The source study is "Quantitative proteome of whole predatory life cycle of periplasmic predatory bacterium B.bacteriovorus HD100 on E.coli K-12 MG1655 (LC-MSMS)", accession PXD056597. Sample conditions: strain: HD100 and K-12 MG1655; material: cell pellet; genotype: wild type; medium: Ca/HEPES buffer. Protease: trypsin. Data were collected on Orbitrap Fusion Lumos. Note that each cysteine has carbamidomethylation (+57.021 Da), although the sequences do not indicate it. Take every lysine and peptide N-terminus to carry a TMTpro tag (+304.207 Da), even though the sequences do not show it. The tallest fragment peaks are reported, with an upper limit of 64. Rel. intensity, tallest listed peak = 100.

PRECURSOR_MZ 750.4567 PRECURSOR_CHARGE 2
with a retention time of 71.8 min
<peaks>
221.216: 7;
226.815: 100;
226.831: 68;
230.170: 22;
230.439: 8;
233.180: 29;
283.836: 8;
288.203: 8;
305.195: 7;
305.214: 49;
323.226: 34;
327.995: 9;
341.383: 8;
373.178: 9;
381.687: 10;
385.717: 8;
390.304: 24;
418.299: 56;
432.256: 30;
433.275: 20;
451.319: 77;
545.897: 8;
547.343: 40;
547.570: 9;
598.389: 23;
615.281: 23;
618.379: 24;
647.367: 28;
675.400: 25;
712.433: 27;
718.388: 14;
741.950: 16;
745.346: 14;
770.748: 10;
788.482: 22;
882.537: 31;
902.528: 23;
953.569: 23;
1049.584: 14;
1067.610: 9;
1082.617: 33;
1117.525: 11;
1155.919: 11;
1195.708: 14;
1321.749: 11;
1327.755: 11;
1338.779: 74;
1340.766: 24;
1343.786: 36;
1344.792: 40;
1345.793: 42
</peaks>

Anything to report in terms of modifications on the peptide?
No modification to report.

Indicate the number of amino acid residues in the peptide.
A total of 8 residues.

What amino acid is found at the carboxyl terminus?
That is lysine (K).

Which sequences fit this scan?
IEAGLNFK
How sure: confident

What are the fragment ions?
305.214 -> intact tag, 390.304 -> a(1), 418.299 -> b(1), 451.319 -> y(1), 547.343 -> b(2), 598.389 -> y(2), 618.379 -> b(3), 675.400 -> b(4), 712.433 -> y(3), 741.950 -> precursor-NH3 2+, 788.482 -> b(5), 882.537 -> y(5), 902.528 -> b(6), 953.569 -> y(6), 1082.617 -> y(7)

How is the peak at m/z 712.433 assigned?
That peak, m/z 712.433, is y(3): the last 3 residues (NFK), charge 1+.

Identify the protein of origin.
Uncharacterized protein (Bd1601, Q6MMM5), residues 283 to 290.

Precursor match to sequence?
The computed m/z is 750.4575; the error is therefore -1.1 ppm.

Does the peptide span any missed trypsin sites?
It has none.